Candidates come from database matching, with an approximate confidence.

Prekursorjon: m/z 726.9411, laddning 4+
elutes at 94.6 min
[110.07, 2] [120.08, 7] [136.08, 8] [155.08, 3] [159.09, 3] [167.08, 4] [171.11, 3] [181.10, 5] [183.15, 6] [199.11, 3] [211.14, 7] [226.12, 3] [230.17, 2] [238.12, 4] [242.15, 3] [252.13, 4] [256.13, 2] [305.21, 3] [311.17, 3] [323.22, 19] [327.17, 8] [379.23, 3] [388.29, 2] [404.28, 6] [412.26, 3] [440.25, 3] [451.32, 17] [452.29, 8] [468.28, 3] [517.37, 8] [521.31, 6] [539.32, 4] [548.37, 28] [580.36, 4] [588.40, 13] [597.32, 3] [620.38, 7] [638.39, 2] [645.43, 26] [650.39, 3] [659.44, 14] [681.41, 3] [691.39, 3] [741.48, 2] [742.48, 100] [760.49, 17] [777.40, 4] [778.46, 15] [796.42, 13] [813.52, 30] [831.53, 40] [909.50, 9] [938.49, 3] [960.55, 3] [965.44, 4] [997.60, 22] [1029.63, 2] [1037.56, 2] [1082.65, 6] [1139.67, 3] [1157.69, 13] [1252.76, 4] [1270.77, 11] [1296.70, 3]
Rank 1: [TMTpro]-VLAATAPTAGIPILQSVPSAPPPK[TMTpro]
Confidence: confident
Monoisotopic mass: 2903.7345 Da
Cleavages seen: 15 of 23
Precursor neutral mass: 2903.735 Da
Labelled peaks:
[110.07, 2](?) [120.08, 7](?) [136.08, 8](?) [155.08, 3](?) [159.09, 3](?) [167.08, 4](?) [171.11, 3](int(GI)) [181.10, 5](int(PT-18)) [183.15, 6](int(IP-28)) [199.11, 3](int(PT)) [211.14, 7](int(IP)) [226.12, 3](?) [230.17, 2](?) [238.12, 4](int(PSA-18)) [242.15, 3](int(LQ)) [252.13, 4](?) [256.13, 2](int(PSA)) [305.21, 3](intact tag) [311.17, 3](?) [323.22, 19](y3^2) [327.17, 8](int(PTAG)) [379.23, 3](?) [388.29, 2](?) [404.28, 6](b1) [412.26, 3](?) [440.25, 3](int(PTAGI)) [451.32, 17](y1) [452.29, 8](int(PILQ)) [468.28, 3](?) [517.37, 8](b2) [521.31, 6](?) [539.32, 4](int(PILQS)) [548.37, 28](y2) [580.36, 4](?) [588.40, 13](b3) [597.32, 3](?) [620.38, 7](?) [638.39, 2](int(PILQSV)) [645.43, 26](y3) [650.39, 3](?) [659.44, 14](b4) [681.41, 3](?) [691.39, 3](?) [741.48, 2](?) [742.48, 100](y4) [760.49, 17](b5) [777.40, 4](?) [778.46, 15](?) [796.42, 13](?) [813.52, 30](y5) [831.53, 40](b6) [909.50, 9](?) [938.49, 3](?) [960.55, 3](?) [965.44, 4](?) [997.60, 22](y7) [1029.63, 2](b8) [1037.56, 2](?) [1082.65, 6](b9-18) [1139.67, 3](b10-18) [1157.69, 13](b10) [1252.76, 4](b11-18) [1270.77, 11](b11) [1296.70, 3](?)

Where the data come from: The sample was sourced from Rattus norvegicus. The sample: material: hippocampus; time: young adult (8 weeks old at start); tmt mix: ethanol gavage and water gavage rats; fraction: 21. Enzymatic digestion was performed using trypsin. Instrument of acquisition: Q Exactive HF.